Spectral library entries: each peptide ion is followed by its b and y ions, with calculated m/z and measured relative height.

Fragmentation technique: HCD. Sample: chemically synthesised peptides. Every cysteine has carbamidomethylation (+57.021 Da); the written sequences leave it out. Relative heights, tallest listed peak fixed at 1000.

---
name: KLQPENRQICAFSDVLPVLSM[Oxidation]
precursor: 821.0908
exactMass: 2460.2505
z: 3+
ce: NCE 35
mz_values: [166.0532,242.1863,253.0853,366.1693,370.2449,467.2976,562.2905,596.3402,634.3324,669.8510,675.3746,743.3852,786.9012,844.4147,893.9489,950.4909,994.5428,999.0173,1048.5515]
intensity_values: [724,40,1000,278,137,11,244,12,31,64,18,62,27,426,232,166,13,27,19]
assignment: ["y1","b2","y2","y3","b3","b4","y5","b5","b10 2+","b11 2+","y6","b12 2+","b13 2+","b14 2+","b15 2+","b16 2+","b8","b17 2+","b18 2+"]

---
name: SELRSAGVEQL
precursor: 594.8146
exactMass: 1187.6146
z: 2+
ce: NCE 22
mz_values: [132.1019,217.0819,260.1605,330.1660,351.1825,389.2031,400.7167,465.2380,486.2671,486.7773,488.2715,529.2673,545.2930,551.2986,573.2991,616.3301,644.3362,701.3577,703.3621,800.4261,859.4632,929.4687,972.5472,1057.5272]
intensity_values: [56,108,360,25,3,242,51,343,69,32,17,1000,58,5,42,22,176,98,33,910,34,737,54,136]
assignment: ["y1","b2","y2","b3","b7 2+","y3","b8 2+","b9 2+","b4","y9 2+","y4","b10 2+","y5","y10 2+","b5","y6","b6","b7","y7","b8","y8","b9","y9","b10"]

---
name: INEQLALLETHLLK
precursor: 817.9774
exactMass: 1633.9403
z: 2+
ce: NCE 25
mz_values: [147.1128,228.1343,260.1969,357.1768,373.2809,485.2354,510.3398,598.3195,611.3875,631.8406,639.8926,669.3566,688.3826,704.4139,740.4301,744.9247,761.4354,782.4407,853.5142,895.5247,966.5983,1024.5674,1037.6354,1125.6150,1150.7194,1262.6740,1278.7780,1375.7579,1407.8206,1488.8420]
intensity_values: [108,216,100,183,83,388,118,266,169,34,90,253,64,415,384,32,328,166,597,82,596,37,1000,18,444,39,158,87,154,95]
assignment: ["y1","b2","y2","b3","y3","b4","y4","b5","y5","b11 2+","y11 2+","b6","b12 2+","y12 2+","y6","b13 2+","y13 2+","b7","y7","b8","y8","b9","y9","b10","y10","b11","y11","b12","y12","b13"]

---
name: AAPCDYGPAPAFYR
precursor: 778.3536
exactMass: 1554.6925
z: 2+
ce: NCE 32
mz_values: [143.0815,175.1190,240.1343,338.1823,411.2189,485.2507,515.1918,556.2878,653.3406,658.7900,678.2552,707.3165,724.3777,735.2767,742.8350,821.4304,878.4519,1041.5153,1156.5422,1316.5729,1413.6256]
intensity_values: [34,146,12,85,16,90,16,38,458,46,22,854,57,10,30,804,1000,521,484,253,84]
assignment: ["b2","y1","b3","y2","y7 2+","y3","b5","y4","y5","y11 2+","b6","y12 2+","y6","b7","y13 2+","y7","y8","y9","y10","y11","y12"]

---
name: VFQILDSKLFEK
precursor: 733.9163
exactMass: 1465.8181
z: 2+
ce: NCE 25
mz_values: [147.1128,375.2027,610.8479,684.3821,716.3978,866.4618,979.5459,1092.6299,1220.6885]
intensity_values: [243,605,864,652,306,627,1000,687,220]
assignment: ["y1","b3","y10 2+","y11 2+","b6","y7","y8","y9","y10"]

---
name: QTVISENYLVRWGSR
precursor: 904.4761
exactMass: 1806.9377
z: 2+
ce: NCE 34
mz_values: [175.1190,230.1135,319.1725,329.1819,505.2518,575.8094,740.3888,789.9230,840.4468,1366.6863]
intensity_values: [780,1000,195,569,616,987,164,170,670,154]
assignment: ["y1","b2","y3","b3","y4","y9 2+","y12 2+","y13 2+","y14 2+","y11"]